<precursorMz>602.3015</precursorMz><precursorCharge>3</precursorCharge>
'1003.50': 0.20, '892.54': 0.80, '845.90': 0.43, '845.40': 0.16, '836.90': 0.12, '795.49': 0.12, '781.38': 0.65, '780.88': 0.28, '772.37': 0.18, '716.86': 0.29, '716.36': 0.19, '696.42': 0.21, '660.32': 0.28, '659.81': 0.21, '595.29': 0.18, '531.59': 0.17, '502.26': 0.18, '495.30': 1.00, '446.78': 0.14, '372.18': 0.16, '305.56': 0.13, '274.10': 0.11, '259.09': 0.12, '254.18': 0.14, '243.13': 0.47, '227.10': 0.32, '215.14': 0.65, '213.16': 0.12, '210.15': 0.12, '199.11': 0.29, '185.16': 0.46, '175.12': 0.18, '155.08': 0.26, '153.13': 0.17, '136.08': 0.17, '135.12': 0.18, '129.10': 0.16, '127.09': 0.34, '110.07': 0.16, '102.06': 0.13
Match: VIPEFDTPGHTQSWGK(+6.02) [0.80]
Measured neutral mass: 1803.883 Da
Fragment matches: {"immonium E": 102.06, "immonium H": 110.07, "y(1)-H2O": 135.12, "y(1)": 153.13, "a(2)": 185.16, "y(2)": 210.15, "b(2)": 213.16, "y(9)++": 502.26, "y(14)+++": 531.59, "y(9)": 1003.50}

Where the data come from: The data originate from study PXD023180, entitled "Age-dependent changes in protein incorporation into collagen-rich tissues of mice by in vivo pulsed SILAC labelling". The material is from Mus musculus. Experimental condition: treatment: pulsed SILAC heavy lysine diet. Digest: trypsin. Fragment ions were generated by HCD.